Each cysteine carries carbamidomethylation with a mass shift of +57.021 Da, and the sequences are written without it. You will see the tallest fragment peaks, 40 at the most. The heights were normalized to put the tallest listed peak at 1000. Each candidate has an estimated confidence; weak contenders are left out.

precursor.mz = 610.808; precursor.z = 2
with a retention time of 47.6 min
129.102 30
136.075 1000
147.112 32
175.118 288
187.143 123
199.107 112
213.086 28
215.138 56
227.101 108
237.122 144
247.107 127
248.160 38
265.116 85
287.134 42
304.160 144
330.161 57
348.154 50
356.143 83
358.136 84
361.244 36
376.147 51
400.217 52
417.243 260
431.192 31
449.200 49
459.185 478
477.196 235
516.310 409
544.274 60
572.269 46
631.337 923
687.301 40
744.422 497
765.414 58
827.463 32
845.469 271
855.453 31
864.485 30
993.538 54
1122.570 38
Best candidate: (pyro)-QTYTLDVLER (99%)
Calculated mass: 1219.6085 Da | Matched intensity: 88% | Backbone bonds with an ion: 8 of 9 | Stretches of unproven order: Q1-T2
Fragment annotation:
129.102 30 "none"
136.075 1000 "Imm-Y"
147.112 32 "none"
175.118 288 "y1"
187.143 123 "TL-CO internal"
199.107 112 "none"
213.086 28 "b2"
215.138 56 "TL internal"
227.101 108 "none"
237.122 144 "TY-CO internal"
247.107 127 "TY-H2O internal"
248.160 38 "none"
265.116 85 "TY internal"
287.134 42 "y2-NH3"
304.160 144 "y2"
330.161 57 "TLD internal"
348.154 50 "a3"
356.143 83 "none"
358.136 84 "b3-H2O"
361.244 36 "none"
376.147 51 "b3"
400.217 52 "y3-NH3"
417.243 260 "y3"
431.192 31 "none"
449.200 49 "a4"
459.185 478 "b4-H2O"
477.196 235 "b4"
516.310 409 "y4"
544.274 60 "none"
572.269 46 "b5-H2O"
631.337 923 "y5"
687.301 40 "b6-H2O"
744.422 497 "y6"
765.414 58 "none"
827.463 32 "y7-H2O"
845.469 271 "y7"
855.453 31 "none"
864.485 30 "none"
993.538 54 "none"
1122.570 38 "none"

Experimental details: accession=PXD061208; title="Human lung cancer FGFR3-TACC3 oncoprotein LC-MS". The sample was obtained from Homo sapiens. The study looks for interaction partners that may mediate oncogenesis driven by the FGFR3-TACC3 fusion in lung cancer. FLAG immunoprecipitates from A549 cells expressing FGFR3 or one of two FGFR3-TACC3 fusion variants (FTS, FTL) were analysed by label-free quantitative proteomics. The sample: strain: A549; material: cell lysate immunoprecipitate; extract: anti-FLAG immunoprecipitation. Cleavage enzyme: trypsin. Tandem mass spectra were obtained on Orbitrap Exploris 480 by means of HCD fragmentation.